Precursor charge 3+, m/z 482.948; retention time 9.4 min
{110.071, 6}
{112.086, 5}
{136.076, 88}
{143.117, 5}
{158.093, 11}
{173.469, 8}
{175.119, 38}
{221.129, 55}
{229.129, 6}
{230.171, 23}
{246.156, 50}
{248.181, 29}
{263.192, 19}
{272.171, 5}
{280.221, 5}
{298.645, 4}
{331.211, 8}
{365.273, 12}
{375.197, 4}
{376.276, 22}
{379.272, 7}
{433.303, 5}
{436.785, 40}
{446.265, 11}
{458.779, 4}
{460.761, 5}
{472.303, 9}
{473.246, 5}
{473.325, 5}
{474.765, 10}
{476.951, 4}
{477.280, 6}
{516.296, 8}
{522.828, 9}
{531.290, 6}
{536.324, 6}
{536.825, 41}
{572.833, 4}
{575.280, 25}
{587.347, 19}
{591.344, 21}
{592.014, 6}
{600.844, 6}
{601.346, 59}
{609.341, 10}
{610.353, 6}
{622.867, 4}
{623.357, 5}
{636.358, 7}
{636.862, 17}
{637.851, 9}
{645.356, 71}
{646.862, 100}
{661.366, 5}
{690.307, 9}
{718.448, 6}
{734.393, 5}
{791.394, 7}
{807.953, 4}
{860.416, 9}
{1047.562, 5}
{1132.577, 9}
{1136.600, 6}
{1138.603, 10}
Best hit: [TMT6plex]-K[TMT6plex]GIDAEEAR
Conf.: 0.99
Modifications: a TMT 6/10/11-plex tag on the N-terminus and a TMT 6/10/11-plex tag on K1; Chemical formula: C56[13C]8H109N15[15N]2O20; Theoretical neutral mass: 1445.8244 Da; Matched intensity: 35%; Cleavages seen: 7 of 8; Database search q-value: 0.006; Order not shown by the fragments: G2-I3
Explained peaks: y1 = 175.119; y2 = 246.156; y3 = 375.197; y5 = 575.280; y6 = 690.307; y8 = 860.416; b3 2+ = 379.272; b4 2+ = 436.785; b5 2+ = 472.303; b6 2+ = 536.825; b7 2+ = 601.346; b8 2+ = 636.862; y1-NH3 = 158.093; y2-NH3 = 229.129; p-H2O 3+ = 476.951; immonium R-NH3 = 112.086; whole tag = 230.171

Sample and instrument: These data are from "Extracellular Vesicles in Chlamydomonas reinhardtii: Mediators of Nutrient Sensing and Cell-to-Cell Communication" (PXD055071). Sample source (organism): Chlamydomonas reinhardtii. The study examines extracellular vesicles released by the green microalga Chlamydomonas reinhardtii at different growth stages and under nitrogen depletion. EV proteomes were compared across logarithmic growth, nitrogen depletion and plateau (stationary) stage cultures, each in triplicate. Experimental condition: material: extracellular vesicles from culture medium. Protease for the digest: trypsin. Spectra were acquired by HCD fragmentation; the instrument was Orbitrap Fusion.